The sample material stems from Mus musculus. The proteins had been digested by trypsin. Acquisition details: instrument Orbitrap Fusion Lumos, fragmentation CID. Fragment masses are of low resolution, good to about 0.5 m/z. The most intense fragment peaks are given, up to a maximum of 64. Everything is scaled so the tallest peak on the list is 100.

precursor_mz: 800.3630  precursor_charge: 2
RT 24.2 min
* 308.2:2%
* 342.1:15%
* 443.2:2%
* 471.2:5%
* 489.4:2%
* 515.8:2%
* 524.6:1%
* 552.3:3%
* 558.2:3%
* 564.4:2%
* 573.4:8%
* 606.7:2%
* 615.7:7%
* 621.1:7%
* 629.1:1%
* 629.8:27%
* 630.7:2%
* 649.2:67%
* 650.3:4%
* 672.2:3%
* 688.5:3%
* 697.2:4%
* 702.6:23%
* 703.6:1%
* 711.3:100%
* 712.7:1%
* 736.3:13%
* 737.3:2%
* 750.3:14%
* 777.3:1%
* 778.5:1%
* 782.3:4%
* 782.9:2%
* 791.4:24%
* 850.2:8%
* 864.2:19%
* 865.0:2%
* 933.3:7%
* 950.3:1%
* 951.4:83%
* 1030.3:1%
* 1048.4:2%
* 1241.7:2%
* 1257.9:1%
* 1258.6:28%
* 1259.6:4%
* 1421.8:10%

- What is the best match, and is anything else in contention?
  [+229.1629]-C[+57.0215]C[+57.0215]SINSPPLYC[+57.0215], probability 99%

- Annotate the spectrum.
  y2 342.1
y4 552.3
y5 649.2
y6 736.3
y7 850.2
b4 750.3
b5 864.2
b6 951.4
b7 1048.4
b9 1258.6
b6-H2O 933.3
b9-NH3 1241.7
parent-H2O 2+ 791.4
y5 M+1 650.3
y6 M+1 737.3
b9 M+1 1259.6

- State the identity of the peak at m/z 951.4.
  The peak at m/z 951.4 is assigned to b6, which represents the first 6 residues (CCSINS), charge 1+.